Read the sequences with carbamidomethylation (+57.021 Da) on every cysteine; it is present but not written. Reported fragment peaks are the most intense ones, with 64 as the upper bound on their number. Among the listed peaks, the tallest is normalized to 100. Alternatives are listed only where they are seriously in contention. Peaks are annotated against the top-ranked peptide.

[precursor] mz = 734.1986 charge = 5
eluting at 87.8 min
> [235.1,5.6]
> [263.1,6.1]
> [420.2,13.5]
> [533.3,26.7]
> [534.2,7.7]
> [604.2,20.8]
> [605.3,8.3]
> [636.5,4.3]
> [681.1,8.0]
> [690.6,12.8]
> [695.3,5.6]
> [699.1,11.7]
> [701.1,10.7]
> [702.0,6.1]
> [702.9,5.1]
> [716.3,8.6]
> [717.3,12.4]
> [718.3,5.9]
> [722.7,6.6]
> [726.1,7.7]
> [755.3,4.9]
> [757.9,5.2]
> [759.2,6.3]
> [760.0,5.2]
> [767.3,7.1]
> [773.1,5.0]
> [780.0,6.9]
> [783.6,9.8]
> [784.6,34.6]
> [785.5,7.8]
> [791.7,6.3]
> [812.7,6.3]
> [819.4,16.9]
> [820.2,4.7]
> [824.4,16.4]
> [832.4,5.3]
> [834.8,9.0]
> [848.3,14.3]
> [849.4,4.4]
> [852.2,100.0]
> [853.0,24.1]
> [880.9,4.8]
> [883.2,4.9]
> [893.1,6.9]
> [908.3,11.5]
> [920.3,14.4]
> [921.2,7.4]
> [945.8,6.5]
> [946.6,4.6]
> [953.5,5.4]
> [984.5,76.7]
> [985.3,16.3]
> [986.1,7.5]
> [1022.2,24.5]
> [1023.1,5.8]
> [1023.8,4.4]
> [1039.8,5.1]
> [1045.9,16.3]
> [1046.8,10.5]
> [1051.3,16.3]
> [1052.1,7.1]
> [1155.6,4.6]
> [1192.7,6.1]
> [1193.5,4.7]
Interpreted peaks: 420.2 -> y4, 533.3 -> y5, 604.2 -> y6, 717.3 -> y7, 832.4 -> y8, 1155.6 -> y11, 699.1 -> y13(2+), 848.3 -> y16(2+), 920.3 -> y26(3+), 263.1 -> b2, 1051.3 -> b18(2+), 701.1 -> b18(3+), 908.3 -> b24(3+), 984.5 -> b26(3+), 1022.2 -> b27(3+), 1045.9 -> b28(3+), 235.1 -> a2, 534.2 -> y5 13C, 605.3 -> y6 13C, 718.3 -> y7 13C
Candidate peptides:
  VYIEQFEPDASKHELDAQVALKPLIDLALSVSK (very strong, 99%)
Molecular formula: C167H268N40O52 | Error: +0.3 ppm | Cleavages seen: 12 of 32 | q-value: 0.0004 | Precursor neutral mass: 3665.957 Da | Residues the ladder does not order: V1-Y2, I3-E7, P8-A17, V19-A20, L21-K22, P23-L24, S30-K33

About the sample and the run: Proteolysis was carried out with trypsin. The fragmentation method was CID. Fragments were measured at unit resolution, so match them within 0.5 m/z.